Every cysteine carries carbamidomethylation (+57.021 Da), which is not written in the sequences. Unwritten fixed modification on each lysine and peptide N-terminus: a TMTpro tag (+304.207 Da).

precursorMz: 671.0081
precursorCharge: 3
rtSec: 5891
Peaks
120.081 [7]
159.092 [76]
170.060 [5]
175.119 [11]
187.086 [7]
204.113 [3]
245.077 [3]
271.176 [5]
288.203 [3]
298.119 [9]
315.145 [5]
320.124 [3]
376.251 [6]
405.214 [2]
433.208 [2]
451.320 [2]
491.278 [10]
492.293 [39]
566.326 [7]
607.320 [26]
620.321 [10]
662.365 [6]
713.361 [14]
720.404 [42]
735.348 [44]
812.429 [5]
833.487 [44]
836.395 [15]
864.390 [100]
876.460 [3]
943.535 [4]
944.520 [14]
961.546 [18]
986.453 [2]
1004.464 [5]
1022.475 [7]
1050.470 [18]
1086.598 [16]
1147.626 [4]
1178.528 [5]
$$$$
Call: ADEDEWQLLDGFIR
ID confidence: 99%
Next best: none found
Mods: only the fixed ones
Formula: C84[13C]7H136N20[15N]2O29
Calculated mass: 2010.0019 Da
Error: +0.3 ppm
Bond coverage: 12 of 13
Protein match: GATOR1 complex protein DEPDC5 (Depdc5, A0A8I5YBC5)
Neutral mass: 2010.002 Da
Identified fragments:
mz,ion
175.12,y1
288.20,y2
492.29,y4
607.32,y5
720.40,y6
833.49,y7
961.55,y8
1147.63,y9
376.25,b1
491.28,b2
620.32,b3
735.35,b4
864.39,b5
1050.47,b6
1178.53,b7
271.18,y2-NH3
943.54,y8-H2O
944.52,y8-NH3
836.40,a5
1022.48,a6
245.08,int DE
315.15,int WQ
320.12,int DGF
433.21,int LDGF
120.08,immonium F
159.09,immonium W

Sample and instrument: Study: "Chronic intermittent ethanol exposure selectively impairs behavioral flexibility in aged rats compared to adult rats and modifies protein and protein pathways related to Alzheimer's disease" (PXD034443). The sample originates from Rattus norvegicus. Conditions of this sample: material: hippocampus; time: young adult (8 weeks old at start); tmt mix: ethanol gavage and water gavage rats; fraction: 17. Proteins were proteolysed with trypsin. Spectra were acquired on Q Exactive HF.